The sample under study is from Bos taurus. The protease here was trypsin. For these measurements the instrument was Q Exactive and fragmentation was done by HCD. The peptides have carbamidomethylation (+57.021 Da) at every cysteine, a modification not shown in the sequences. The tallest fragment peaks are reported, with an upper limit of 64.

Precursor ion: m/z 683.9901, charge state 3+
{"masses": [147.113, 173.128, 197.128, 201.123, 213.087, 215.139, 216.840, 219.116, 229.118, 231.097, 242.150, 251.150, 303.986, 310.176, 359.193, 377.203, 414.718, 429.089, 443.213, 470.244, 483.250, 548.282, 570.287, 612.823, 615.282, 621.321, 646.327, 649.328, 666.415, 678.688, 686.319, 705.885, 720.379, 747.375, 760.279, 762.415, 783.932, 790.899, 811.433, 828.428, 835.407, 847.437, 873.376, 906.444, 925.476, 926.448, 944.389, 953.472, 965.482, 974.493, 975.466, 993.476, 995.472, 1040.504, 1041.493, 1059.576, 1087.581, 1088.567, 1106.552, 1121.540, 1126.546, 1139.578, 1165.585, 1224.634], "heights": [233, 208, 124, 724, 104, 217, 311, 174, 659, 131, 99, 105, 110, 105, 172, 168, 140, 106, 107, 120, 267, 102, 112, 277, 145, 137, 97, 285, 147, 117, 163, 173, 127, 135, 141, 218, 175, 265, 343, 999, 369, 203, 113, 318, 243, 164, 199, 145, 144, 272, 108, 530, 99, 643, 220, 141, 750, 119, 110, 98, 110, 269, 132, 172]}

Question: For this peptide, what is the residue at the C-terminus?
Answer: Lysine (K).

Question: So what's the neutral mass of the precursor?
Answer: 2048.948 Da, the result of (m/z minus 1.00728) times 3.

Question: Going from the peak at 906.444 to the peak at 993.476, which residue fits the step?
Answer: A gap of 87.032 fits serine (S), residue mass 87.032.

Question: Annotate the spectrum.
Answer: 147.113: y1, 377.203: y3, 720.379: y6, 835.407: y7, 906.444: y8, 993.476: y9, 1106.552: y10, 760.279: b7, 873.376: b8, 359.193: y3-H2O, 975.466: y9-H2O, 231.097: a2

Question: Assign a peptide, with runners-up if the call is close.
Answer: EEPSMEGLALSADTEITEK, 99%
Probable second peptide in the scan: RPIELSDYIHPVCLPDK, 3+, precursor 684.69. Ions: 811.433: b7, 828.428: y7, 974.493: b8, 1087.581: b9, 1224.634: b10